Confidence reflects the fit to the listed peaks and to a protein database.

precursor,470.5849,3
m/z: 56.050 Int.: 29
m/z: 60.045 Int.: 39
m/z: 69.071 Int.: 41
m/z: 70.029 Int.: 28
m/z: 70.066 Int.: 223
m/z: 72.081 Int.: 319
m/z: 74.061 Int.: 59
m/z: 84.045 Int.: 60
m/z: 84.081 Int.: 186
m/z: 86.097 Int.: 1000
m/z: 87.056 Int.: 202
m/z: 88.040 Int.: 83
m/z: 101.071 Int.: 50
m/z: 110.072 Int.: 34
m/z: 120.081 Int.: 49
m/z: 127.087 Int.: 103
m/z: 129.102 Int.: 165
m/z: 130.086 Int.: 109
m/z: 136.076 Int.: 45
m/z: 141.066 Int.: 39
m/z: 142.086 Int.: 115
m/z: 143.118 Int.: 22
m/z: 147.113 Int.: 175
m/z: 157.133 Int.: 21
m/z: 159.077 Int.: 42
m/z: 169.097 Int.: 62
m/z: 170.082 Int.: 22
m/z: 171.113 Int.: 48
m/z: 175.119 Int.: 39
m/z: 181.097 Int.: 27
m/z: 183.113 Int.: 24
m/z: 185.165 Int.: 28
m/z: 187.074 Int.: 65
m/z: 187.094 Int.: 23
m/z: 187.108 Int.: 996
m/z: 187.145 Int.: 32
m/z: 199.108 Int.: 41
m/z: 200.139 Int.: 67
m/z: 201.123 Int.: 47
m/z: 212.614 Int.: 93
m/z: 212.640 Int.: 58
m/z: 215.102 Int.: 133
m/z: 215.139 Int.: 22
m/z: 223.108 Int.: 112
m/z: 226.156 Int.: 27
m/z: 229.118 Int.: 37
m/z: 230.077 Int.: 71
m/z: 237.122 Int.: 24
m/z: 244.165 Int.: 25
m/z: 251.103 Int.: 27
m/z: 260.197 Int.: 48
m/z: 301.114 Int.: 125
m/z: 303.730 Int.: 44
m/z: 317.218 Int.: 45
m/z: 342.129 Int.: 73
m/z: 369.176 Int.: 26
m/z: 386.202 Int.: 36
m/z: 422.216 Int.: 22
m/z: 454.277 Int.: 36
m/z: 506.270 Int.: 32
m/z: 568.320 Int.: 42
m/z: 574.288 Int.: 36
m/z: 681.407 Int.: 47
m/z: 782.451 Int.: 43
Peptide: DVADNLTINHGIK, 99%
Modified residues: none
Elemental formula: C60H100N18O21
Calculated mass: 1408.7310 Da
Backbone bonds with an ion: 8 of 12
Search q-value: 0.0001
Protein: Acid sugar phosphatase (FTRO_0100020, A0A3F3HGW2)
Position in protein: 52-64
Species: Fructobacillus tropaeoli
Observed mass: 1408.733 Da
Stretches of unproven order: D1-V2, A3-L6
Peak labels: V immonium (72.08), y1 2+ (74.06), K-NH3 immonium (84.08), L/I immonium (86.10), N immonium (87.06), a1 (88.04), H immonium (110.07), y1-H2O (129.10), y1-NH3 (130.09), int. VA-CO (143.12), y1 (147.11), int. VA (171.11), a2 (187.11), int. LT-CO (187.15), b2 (215.10), int. LT (215.14), int. DN (230.08), y2 (260.20), int. ADN (301.11), y3 (317.22), int. INHG (422.22), y4 (454.28), y5 (568.32), y6 (681.41), y7 (782.45)

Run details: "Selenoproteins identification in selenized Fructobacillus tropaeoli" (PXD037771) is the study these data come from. Sample origin: Fructobacillus tropaeoli. Sample details: strain: CRL 2034; material: cell-free extract; medium: MRSf; time: 24 h growth; extract: size-exclusion chromatography selenium peak fraction, trypsin digest. Proteolysis: trypsin. The mass spectrometer used was Q Exactive HF, with HCD as the fragmentation method.